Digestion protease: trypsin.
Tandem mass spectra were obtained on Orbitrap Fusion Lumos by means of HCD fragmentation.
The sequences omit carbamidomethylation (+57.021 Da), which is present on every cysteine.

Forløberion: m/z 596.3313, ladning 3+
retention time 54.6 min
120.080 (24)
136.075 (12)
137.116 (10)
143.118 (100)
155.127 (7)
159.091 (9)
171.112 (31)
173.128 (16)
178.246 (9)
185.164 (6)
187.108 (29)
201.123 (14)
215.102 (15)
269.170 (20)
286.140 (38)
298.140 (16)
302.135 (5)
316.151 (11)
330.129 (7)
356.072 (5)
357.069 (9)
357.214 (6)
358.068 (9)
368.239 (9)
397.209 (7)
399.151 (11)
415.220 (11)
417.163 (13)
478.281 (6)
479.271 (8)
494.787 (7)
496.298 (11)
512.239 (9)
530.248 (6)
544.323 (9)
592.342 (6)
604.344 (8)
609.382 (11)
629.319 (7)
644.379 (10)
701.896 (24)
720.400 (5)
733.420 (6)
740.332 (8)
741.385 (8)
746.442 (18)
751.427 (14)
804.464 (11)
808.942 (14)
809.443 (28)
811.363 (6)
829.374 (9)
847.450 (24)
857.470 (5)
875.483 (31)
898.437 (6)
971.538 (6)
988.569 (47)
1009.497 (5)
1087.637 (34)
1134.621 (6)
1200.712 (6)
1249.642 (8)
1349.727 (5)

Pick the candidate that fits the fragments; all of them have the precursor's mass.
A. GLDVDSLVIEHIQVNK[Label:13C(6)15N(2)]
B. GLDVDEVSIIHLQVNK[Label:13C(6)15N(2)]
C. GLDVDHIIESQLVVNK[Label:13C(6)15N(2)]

A = GLDVDSLVIEHIQVNK[Label:13C(6)15N(2)]. Tally of matched b and y ions: 18 for A, 12 for B and 9 for C.

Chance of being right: 99%
Assigned peaks: y_1-H2O = 137.12; a_2 = 143.12; y_1 = 155.13; b_2 = 171.11; internal-SL-CO = 173.13; internal-DV-CO = 187.11; internal-SL = 201.12; internal-DV = 215.10; y_2 = 269.17; b_3 = 286.14; internal-DSL-H2O = 298.14; internal-VDS = 302.14; internal-DSL = 316.15; internal-DVD = 330.13; y_3 = 368.24; internal-VDSL = 415.22; internal-DVDS = 417.16; internal-HIQV = 478.28; y_4-NH3 = 479.27; y_8²⁺ = 494.79; y_4 = 496.30; y_9²⁺ = 544.32; y_5 = 609.38; y_11²⁺ = 644.38; y_12²⁺ = 701.90; y_6 = 746.44; y_13²⁺ = 751.43; y_14²⁺ = 808.94; y_7-H2O = 857.47; y_7 = 875.48; y_8-NH3 = 971.54; y_8 = 988.57; y_9 = 1087.64; y_10 = 1200.71